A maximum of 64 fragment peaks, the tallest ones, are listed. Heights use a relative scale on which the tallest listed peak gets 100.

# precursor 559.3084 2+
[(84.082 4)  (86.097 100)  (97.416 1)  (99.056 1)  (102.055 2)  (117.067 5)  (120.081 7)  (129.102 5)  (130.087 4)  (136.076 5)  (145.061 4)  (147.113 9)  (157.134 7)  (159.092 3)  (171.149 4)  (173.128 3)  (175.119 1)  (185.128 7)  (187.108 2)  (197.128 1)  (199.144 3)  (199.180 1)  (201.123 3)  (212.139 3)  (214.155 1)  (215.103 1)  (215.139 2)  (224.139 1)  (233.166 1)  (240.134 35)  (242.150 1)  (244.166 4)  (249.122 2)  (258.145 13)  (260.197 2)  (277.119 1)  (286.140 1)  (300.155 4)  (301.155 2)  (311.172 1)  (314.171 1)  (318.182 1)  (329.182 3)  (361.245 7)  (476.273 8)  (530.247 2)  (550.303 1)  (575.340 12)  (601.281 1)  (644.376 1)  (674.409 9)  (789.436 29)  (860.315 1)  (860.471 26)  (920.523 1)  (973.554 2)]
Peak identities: 86.097 imm. L/I; 240.134 b3-H2O; 789.436 y7; 860.471 y8; 258.145 b3; 575.340 y5; 674.409 y6; 147.113 y1; 476.273 y4; 361.245 y3; 185.128 LA internal; 157.134 LA-CO internal; 129.102 y1-H2O; 117.067 a2; 84.082 imm. K-NH3; 130.087 y1-NH3; 145.061 b2; 300.155 LAD internal; 171.149 VV-CO internal; 173.128 SL-CO internal; 201.123 SL internal; 199.144 VV internal; 329.182 b4; 260.197 y2; 215.139 TL internal; 187.108 DV-CO internal; 973.554 y9; 215.103 DV internal; 197.128 TL-H2O internal; 314.171 DVV internal; 550.303 precursor-H2O^2; 286.140 ADV internal; 311.172 b4-H2O
Possible sequences: {"GSLADVVDTLK": "99%"}
Modifications: none; Chemical formula: C48H84N12O18; Calculated mass: 1116.6027 Da; Error: -0.4 ppm; Explained intensity: 87%; Bonds covered: 9 of 10; Residues whose order the peaks leave open: G1-S2

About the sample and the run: The sample analysed here came from Homo sapiens. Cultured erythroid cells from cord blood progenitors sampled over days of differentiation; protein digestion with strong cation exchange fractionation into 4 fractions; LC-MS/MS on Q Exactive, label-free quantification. The sample: material: cord blood-derived erythroid cells; fraction: SCX fraction 2; method: Q Exactive, label-free. Digested with trypsin. Fragmentation: HCD.